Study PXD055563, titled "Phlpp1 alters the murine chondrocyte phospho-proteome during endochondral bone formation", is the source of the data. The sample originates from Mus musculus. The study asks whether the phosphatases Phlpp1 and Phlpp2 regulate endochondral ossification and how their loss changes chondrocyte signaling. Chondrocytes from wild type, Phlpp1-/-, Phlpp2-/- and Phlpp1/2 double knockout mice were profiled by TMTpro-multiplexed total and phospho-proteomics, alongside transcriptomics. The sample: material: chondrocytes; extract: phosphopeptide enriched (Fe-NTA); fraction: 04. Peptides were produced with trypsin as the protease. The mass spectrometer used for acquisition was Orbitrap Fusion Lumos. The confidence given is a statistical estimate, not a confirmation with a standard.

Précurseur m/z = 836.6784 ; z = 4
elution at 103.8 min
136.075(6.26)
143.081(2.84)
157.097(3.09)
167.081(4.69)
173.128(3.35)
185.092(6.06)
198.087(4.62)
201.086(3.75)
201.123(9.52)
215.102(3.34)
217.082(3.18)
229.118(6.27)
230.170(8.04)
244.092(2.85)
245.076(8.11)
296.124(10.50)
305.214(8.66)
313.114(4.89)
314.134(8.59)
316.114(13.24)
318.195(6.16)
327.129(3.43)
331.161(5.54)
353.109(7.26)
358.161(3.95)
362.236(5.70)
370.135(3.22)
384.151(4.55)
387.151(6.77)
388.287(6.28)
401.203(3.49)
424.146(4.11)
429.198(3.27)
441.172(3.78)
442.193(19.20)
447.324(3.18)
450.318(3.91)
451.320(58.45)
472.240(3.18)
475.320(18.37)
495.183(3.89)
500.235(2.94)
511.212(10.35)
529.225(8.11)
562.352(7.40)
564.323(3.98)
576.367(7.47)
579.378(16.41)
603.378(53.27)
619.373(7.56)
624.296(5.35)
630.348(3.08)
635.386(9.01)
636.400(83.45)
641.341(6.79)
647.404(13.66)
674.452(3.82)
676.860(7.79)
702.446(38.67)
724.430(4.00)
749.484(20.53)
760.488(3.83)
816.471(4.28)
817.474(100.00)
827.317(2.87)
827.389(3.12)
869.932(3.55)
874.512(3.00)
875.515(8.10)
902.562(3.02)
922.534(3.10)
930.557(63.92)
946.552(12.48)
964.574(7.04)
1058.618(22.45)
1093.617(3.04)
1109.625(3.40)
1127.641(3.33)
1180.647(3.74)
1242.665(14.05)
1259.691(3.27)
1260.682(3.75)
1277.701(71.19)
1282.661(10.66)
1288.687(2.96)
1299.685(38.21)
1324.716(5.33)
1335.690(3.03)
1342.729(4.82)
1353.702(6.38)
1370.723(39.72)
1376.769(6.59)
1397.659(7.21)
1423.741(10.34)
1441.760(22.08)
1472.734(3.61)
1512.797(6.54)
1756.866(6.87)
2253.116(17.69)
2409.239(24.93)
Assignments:
b(5): 817.474
y(3): 636.400
y(9): 1277.701
b(6): 930.557
y(1): 451.320
b(3): 603.378
b(11)-H3PO4: 1370.723
b(4): 702.446
b(10)-H3PO4: 1299.685
b(7): 1058.618
b(12)-H3PO4: 1441.760
y(4): 749.484
int(PSEQ): 442.193
b(2): 475.320
y(2): 579.378
b(9)-H3PO4: 1242.665
int(AED): 316.114
int(PSE-H2O): 296.124
int(SL): 201.123
tag ion: 305.214
int(PSE): 314.134
int(ED): 245.076
int(PSEQS): 529.225
y(3)-NH3: 619.373
y(2)-NH3: 562.352
b(10): 1397.659
y(6): 964.574
b(15)-H3PO4: 1756.866
int(AAED): 387.151
y(10): 1376.769
b(13)-H3PO4: 1512.797
int(DL): 229.118
int(PS): 185.092
b(1): 362.236
int(PS-H2O): 167.081
int(EDI): 358.161
a(4): 674.452
int(AE): 201.086
y(9)-NH3: 1260.682
y(8): 1180.647
int(SL-CO): 173.128
int(VD): 215.102
b(8)-H3PO4: 1127.641
int(AEDI): 429.198
y(9)-H2O: 1259.691
int(SE): 217.082
a(2): 447.324
int(PS-CO): 157.097
y(9)-H2O(2+): 630.348
y(7): 1093.617
a(6): 902.562
int(DGA): 244.092
int(AA): 143.081
Matches:
* [TMTpro]-GLQVDLQS[Phospho]DGAAAEDIVPSEQSLGQK[TMTpro] | high, 99%
Theoretical neutral mass: 3342.6841 Da | Explained intensity: 75% | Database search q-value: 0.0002 | Protein match: DNA replication licensing factor MCM4 (Mcm4, P49717) | Protein's organism: Mus musculus | Residues the ladder does not order: S8-G10, A11-I16, Q21-S22